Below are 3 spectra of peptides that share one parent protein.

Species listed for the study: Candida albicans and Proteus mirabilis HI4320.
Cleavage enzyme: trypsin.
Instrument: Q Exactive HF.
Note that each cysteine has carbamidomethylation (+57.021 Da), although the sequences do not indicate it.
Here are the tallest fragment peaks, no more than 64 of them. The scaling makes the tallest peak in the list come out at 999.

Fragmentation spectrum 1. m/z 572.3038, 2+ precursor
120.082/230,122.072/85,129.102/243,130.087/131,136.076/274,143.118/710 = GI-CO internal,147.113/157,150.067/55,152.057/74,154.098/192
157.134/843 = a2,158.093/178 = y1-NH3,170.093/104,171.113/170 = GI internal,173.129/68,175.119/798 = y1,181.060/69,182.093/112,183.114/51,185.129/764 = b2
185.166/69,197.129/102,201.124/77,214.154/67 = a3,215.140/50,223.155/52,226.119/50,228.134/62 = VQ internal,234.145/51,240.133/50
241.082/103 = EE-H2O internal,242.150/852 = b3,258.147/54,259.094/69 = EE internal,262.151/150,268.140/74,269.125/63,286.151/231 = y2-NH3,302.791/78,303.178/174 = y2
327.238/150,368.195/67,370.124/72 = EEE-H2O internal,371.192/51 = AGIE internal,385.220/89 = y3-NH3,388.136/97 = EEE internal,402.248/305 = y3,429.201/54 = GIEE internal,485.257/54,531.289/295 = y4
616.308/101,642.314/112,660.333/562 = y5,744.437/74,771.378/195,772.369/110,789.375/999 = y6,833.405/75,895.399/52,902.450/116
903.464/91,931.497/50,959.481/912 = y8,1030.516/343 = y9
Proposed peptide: LAGIEEEVQR
Confidence in the match: very strong, 99%
Other possibilities: none

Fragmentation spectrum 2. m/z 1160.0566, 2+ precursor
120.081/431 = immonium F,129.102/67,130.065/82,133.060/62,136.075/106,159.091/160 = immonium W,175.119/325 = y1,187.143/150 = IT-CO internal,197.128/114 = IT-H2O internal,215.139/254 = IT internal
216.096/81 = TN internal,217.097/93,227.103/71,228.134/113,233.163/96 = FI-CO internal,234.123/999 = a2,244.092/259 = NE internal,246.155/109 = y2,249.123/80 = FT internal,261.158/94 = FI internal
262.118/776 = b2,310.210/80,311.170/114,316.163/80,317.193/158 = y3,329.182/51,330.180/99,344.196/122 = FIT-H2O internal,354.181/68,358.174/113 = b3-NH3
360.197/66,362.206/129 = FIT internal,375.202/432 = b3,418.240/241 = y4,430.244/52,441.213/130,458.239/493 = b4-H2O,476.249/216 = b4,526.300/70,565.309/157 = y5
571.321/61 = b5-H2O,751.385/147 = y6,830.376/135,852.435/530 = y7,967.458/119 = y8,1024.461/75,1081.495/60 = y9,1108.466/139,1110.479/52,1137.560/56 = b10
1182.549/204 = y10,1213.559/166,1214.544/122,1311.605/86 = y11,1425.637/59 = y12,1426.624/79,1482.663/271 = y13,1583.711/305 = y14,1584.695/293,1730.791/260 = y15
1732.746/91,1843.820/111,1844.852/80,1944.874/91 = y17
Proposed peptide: NFITLFTGNETNDTWFTAAR
Confidence in the match: very strong, 99%
Other possibilities: none

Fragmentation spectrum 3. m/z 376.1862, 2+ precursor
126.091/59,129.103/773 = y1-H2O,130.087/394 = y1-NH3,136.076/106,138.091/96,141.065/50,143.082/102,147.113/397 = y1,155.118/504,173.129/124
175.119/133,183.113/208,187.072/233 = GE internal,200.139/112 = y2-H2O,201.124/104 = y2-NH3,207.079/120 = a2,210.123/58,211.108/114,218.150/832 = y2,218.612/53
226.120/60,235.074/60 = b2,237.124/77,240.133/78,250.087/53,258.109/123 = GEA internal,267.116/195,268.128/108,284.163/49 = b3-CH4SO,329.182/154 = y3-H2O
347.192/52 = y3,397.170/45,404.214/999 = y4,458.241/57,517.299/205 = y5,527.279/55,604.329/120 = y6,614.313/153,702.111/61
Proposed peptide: M(+15.99)SIGEAK
Confidence in the match: very strong, 99%
Other possibilities: none

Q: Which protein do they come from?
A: RNA polymerase sigma factor RpoD (rpoD, B4EW60, Proteus mirabilis).

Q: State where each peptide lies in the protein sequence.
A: NFITLFTGNETNDTWFTAAR (306-325), LAGIEEEVQR (335-344), MSIGEAK (370-376).

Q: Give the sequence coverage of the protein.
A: The peptides cover 37 of the 618 residues, i.e. 6%.